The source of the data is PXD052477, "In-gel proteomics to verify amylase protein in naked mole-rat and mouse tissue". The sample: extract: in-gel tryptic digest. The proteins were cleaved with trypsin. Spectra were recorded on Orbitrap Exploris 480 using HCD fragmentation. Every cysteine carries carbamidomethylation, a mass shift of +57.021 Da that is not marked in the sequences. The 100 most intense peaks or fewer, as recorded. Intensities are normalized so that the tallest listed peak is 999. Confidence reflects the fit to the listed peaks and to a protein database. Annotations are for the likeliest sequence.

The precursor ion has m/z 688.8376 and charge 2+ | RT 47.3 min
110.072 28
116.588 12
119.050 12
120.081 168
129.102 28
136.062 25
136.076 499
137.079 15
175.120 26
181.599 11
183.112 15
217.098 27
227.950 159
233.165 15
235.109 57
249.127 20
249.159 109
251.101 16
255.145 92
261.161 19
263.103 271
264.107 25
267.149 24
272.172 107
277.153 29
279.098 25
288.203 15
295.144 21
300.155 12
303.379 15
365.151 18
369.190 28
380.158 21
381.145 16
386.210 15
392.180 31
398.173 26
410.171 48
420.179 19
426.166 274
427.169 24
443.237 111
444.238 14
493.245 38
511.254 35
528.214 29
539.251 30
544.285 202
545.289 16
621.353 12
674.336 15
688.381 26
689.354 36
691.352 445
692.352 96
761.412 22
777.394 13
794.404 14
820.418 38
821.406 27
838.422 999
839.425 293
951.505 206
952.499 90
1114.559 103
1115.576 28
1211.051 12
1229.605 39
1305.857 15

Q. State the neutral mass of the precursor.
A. Multiplying (m/z − 1.00728) by 2 gives a neutral mass of 1375.661 Da.

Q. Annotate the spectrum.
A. 175.120 (y1); 272.172 (y2); 386.210 (y3); 443.237 (y4); 544.285 (y5); 691.352 (y6); 838.422 (y7); 951.505 (y8); 1114.559 (y9); 1229.605 (y10); 263.103 (b2); 426.166 (b3); 539.251 (b4); 255.145 (y2-17); 369.190 (y3-17); 820.418 (y7-18); 235.109 (a2); 398.173 (a3); 511.254 (a4); 233.165 (int IF-28); 249.159 (int YI-28); 251.101 (int DY-28); 261.161 (int IF); 267.149 (int FF-28); 277.153 (int YI); 279.098 (int DY); 295.144 (int FF); 392.180 (int DYI); 120.081 (imm F); 136.076 (imm Y); 137.079 (imm Y 13C); 264.107 (b2 13C); 427.169 (b3 13C); 444.238 (y4 13C); 545.289 (y5 13C); 692.352 (y6 13C); 839.425 (y7 13C)

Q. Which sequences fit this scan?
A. FDYIFFTGNPR
Confidence: 99%